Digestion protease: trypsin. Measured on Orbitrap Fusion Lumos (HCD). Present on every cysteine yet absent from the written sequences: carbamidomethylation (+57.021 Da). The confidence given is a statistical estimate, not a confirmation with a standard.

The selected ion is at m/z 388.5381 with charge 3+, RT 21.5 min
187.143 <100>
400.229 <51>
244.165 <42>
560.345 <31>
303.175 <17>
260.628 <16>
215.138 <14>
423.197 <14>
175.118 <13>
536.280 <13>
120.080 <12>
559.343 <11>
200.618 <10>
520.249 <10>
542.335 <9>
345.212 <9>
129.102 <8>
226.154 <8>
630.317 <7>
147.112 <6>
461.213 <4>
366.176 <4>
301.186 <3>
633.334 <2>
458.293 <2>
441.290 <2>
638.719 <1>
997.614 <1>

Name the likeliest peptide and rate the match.
AVHDLPMPAGR
P(correct): 99%

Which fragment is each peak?
175.118 is y1, 303.175 is y3, 400.229 is y4, 200.618 is y4++, 423.197 is b4, 536.280 is b5, 633.334 is b6, 366.176 is HDL internal

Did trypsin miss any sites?
No site was missed.

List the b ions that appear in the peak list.
b4, b5 and b6.